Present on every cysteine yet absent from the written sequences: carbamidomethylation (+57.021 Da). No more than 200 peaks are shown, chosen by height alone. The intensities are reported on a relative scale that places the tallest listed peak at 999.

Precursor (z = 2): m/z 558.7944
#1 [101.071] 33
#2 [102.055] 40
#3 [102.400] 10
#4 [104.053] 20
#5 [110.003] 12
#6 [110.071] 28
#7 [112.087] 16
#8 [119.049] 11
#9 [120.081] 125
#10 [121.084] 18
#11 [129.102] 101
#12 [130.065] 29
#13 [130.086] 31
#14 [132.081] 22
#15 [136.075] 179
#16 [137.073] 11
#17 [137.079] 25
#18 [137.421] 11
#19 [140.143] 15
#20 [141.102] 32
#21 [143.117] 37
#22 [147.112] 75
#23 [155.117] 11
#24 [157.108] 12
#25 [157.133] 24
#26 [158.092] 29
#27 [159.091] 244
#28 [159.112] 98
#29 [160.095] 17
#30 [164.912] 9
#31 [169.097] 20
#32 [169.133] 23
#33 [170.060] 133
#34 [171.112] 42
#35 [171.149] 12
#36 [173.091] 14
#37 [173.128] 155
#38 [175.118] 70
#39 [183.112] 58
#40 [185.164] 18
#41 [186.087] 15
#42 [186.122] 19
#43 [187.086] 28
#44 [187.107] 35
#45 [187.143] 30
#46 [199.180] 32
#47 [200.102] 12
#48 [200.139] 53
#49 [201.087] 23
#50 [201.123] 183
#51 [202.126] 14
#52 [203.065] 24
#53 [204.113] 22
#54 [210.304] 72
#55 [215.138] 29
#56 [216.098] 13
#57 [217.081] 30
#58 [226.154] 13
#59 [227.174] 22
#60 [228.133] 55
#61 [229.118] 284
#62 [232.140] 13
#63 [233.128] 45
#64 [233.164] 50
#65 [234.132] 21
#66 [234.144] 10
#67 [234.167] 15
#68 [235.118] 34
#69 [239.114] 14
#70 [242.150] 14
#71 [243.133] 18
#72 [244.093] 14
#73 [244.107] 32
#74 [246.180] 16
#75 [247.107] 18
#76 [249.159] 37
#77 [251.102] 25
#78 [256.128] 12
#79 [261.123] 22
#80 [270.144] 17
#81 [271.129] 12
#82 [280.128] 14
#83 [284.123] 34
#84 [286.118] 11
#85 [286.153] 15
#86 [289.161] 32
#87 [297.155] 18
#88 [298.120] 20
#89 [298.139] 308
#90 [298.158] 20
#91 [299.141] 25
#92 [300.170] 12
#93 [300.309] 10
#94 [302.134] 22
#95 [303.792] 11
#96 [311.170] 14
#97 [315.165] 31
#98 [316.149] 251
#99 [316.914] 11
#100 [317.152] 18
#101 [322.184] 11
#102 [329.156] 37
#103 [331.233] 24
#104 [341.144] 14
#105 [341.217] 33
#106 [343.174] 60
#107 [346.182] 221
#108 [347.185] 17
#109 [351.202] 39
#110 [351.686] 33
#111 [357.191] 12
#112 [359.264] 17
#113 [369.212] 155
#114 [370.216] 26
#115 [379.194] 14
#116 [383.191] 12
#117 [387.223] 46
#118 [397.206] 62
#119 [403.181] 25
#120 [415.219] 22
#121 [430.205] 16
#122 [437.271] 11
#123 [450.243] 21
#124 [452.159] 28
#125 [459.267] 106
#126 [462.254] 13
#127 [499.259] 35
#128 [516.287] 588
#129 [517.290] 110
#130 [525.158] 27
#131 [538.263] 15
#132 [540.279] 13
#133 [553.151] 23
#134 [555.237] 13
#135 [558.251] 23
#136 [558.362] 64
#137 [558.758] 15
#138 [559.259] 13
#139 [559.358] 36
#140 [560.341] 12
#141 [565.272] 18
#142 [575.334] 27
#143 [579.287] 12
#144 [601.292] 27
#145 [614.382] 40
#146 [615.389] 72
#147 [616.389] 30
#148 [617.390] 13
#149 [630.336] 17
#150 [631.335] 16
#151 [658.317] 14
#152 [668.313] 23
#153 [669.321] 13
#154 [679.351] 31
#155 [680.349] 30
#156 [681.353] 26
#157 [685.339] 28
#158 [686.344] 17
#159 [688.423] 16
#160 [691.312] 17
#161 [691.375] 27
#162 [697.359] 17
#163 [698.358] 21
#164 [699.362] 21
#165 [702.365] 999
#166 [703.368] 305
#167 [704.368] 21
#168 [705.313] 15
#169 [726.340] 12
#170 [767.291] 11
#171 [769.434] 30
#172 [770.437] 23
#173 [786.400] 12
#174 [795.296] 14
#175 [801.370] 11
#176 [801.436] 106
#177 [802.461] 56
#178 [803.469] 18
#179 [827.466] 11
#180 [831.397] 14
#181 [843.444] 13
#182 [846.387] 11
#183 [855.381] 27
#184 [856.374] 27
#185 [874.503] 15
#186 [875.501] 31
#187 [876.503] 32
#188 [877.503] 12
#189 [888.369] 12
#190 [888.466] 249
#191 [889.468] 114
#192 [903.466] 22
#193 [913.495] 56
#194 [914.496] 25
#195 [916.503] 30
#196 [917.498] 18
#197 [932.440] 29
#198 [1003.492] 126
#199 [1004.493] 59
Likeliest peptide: LDSVWGIGGGR (prob. 99%)
Modifications: none
Formula: C49H77N15O15
Explained intensity: 57%
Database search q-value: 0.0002
Precursor neutral mass: 1115.574 Da
Order not shown by the fragments: none
Labelled peaks:
175.118	y1
232.140	y2
289.161	y3
346.182	y4
459.267	y5
516.287	y6
702.365	y7
351.686	y7++
801.436	y8
888.466	y9
1003.492	y10
229.118	b2
316.149	b3
415.219	b4
601.292	b5
658.317	b6
157.108	y1-H2O
158.092	y1-NH3
329.156	y4-NH3
499.259	y6-NH3
685.339	y7-NH3
343.174	y7-NH3++
298.139	b3-H2O
397.206	b4-H2O
201.123	a2
387.223	a4
143.117	internal GI-CO
159.112	internal SV-CO
169.097	internal SV-H2O
171.112	internal GI
187.107	internal SV
203.065	internal DS
228.133	internal GIG
244.107	internal WG
284.123	internal DSV-H2O
286.153	internal VW
302.134	internal DSV
357.191	internal WGI
430.205	internal SVWG
112.087	imm(R-NH3)
159.091	imm(W)
160.095	imm(W) M+1
202.126	a2 M+1
299.141	b3-H2O M+1
317.152	b3 M+1
347.185	y4 M+1
517.290	y6 M+1
686.344	y7-NH3 M+1
703.368	y7 M+1
704.368	y7 M+2
889.468	y9 M+1
1004.493	y10 M+1

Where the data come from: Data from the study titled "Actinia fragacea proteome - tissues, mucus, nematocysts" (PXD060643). The sample comes from Actinia fragacea. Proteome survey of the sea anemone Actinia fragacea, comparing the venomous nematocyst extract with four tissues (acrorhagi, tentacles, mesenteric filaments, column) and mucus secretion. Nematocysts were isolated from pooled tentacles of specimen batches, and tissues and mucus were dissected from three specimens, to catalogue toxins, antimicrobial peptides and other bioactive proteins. The sample: material: nematocysts; extract: SDT buffer protein extract, trypsin digest. Proteins were subjected to digestion with trypsin. Data acquired on Q Exactive HF.